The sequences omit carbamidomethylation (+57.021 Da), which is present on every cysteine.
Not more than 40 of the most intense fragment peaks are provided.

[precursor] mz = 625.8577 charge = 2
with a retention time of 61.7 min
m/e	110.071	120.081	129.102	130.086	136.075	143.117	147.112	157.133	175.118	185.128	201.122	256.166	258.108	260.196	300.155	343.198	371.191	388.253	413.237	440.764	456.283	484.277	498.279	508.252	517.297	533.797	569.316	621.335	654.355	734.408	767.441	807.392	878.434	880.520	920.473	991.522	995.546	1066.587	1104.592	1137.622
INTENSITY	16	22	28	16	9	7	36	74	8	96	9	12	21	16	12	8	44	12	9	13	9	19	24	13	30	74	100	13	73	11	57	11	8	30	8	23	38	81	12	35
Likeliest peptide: IAADLLHEQLK [secure]
Modifications: none; Calculated monoisotopic mass: 1249.7030 Da; Precursor error: -1.7 ppm; Share of listed intensity explained: 92%; Bonds covered: 10 of 10
Fragment annotation: 110.071: immonium H, 129.102: y1-H2O, 130.086: y1-NH3, 147.112: y1, 157.133: a2, 185.128: b2, 256.166: b3, 258.108: internal-EQ, 260.196: y2, 300.155: internal-ADL, 343.198: a4, 371.191: b4, 388.253: y3, 413.237: internal-ADLL, 440.764: y7²⁺, 456.283: a5, 484.277: b5, 498.279: y8²⁺, 508.252: internal-LHEQ, 517.297: y4, 533.797: y9²⁺, 569.316: y10²⁺, 654.355: y5, 734.408: b7, 767.441: y6, 880.520: y7, 991.522: b9, 995.546: y8, 1066.587: y9, 1104.592: b10, 1137.622: y10

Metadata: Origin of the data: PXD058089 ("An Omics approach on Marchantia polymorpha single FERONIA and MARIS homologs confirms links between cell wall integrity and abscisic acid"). The sample was prepared from Marchantia polymorpha. The sample: run type: fraction series; material: thallus with rhizoids; pooled conditions: Tak-1, Tak-2, Mpfer-1, Mpmri-1; extract: strong cation exchange fractionation; fraction: SCX fraction 8. Peptides were produced with trypsin as the protease. Spectra from Q Exactive Plus, fragmentation method HCD.